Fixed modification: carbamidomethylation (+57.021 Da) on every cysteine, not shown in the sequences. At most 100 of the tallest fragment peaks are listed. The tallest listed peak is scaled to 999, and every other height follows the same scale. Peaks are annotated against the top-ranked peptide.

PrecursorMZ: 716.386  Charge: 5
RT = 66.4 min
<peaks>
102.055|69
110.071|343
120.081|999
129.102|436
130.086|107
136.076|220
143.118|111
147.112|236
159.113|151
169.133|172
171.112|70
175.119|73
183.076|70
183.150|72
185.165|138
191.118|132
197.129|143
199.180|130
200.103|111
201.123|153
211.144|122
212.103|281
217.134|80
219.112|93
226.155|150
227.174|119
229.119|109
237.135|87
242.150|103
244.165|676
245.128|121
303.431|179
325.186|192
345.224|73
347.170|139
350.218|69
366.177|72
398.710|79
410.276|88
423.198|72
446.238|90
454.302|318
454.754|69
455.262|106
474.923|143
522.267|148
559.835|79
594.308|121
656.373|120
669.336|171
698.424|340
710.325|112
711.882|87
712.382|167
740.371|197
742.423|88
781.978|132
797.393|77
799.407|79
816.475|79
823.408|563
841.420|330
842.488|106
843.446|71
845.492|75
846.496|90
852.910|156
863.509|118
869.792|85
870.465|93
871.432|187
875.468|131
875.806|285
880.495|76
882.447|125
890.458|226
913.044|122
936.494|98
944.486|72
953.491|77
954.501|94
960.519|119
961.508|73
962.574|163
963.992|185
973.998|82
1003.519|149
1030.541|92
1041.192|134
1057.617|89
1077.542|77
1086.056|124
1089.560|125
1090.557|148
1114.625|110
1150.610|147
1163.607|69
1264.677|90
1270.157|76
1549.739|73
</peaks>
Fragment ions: 147.112 y1 +K, 244.165 y2 +P, 454.302 y4 +PL, 698.424 y6 +PF, 845.492 y7 +F, 960.519 y8 +D, 1089.560 y9 +E, 1150.610 y19 2+, 875.468 y22 3+ +PNL, 229.119 b2 +ID, 366.177 b3 +H, 423.198 b4 +G, 212.103 b4 2+, 522.267 b5 +V, 669.336 b6 +F, 740.371 b7 +A, 841.420 b8 +T, 954.501 b9 +L, 129.102 y1-H2O, 130.086 y1-NH3, 226.155 y2-H2O, 823.408 b8-H2O, 936.494 b9-H2O, 201.123 a2, 712.382 a7, 325.186 int(LPN), 455.262 int(PFPL), 102.055 Imm-E, 110.071 Imm-H, 120.081 Imm-F, 875.806 y22 3+ isotope, 1090.557 y9 isotope
Peptide candidates:
- IDHGVFATLPNLLQLHLQHNNLEDFPFPLPK	0.99
Modified residues: none
Formula: C168H253N43O44
Calculated monoisotopic mass: 3576.8882 Da
Bonds covered: 16 of 30

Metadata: Peptides were generated by digestion with trypsin. Run on Q Exactive HF-X.